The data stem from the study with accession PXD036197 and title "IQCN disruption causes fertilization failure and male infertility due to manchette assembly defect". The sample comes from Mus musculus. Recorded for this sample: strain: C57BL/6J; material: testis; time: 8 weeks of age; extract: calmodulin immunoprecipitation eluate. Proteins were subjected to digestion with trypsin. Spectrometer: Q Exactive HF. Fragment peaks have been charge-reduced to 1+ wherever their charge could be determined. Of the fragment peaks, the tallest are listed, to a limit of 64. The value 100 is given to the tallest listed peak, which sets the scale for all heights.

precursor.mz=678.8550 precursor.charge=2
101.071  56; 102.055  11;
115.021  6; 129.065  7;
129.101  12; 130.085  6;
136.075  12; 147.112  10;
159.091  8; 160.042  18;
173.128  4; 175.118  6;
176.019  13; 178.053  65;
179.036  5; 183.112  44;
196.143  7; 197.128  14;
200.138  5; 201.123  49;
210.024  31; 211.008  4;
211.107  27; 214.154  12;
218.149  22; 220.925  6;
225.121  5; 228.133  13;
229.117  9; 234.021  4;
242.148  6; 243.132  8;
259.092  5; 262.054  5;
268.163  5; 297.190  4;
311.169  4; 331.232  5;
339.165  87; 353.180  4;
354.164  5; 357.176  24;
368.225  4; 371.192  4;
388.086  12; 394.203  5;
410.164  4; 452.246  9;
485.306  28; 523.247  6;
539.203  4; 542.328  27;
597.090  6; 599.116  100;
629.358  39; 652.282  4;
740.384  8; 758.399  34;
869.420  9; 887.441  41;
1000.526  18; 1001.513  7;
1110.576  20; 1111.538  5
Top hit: EVQLEQ[+0.9840]SGPQLK
Confidence: 0.99
Molecular formula: C58H97N15O22 | Calculated monoisotopic mass: 1355.6933 Da | Error: +1.6 ppm | Intensity explained: 55% | Backbone bonds with an ion: 8 of 11 | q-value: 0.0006 | Source protein: Immunoglobulin heavy chain variable region (IGHV, Q683Y7) | Location: 1-12 | Taxon: Mus musculus | Measured neutral mass: 1355.695 Da
Labelled peaks:
101.071  imm(Q)
102.055  a1+
129.101  y1-H2O+
130.085  y1-NH3+
147.112  y1+
200.138  internal-VQ-CO
201.123  a2+
211.107  b2-H2O+
214.154  internal-QL-CO
225.121  internal-LE-H2O
228.133  internal-VQ
229.117  b2+
242.148  internal-QL
243.132  internal-LE
259.092  internal-EQ[+0.9840]
339.165  b3-H2O+
357.176  b3+
371.192  y7-NH3++
452.246  b4-H2O+
485.306  y4+
542.328  y5+
629.358  y6+
740.384  y7-H2O+
758.399  y7+
887.441  y8+
1000.526  y9+
1110.576  y10-H2O+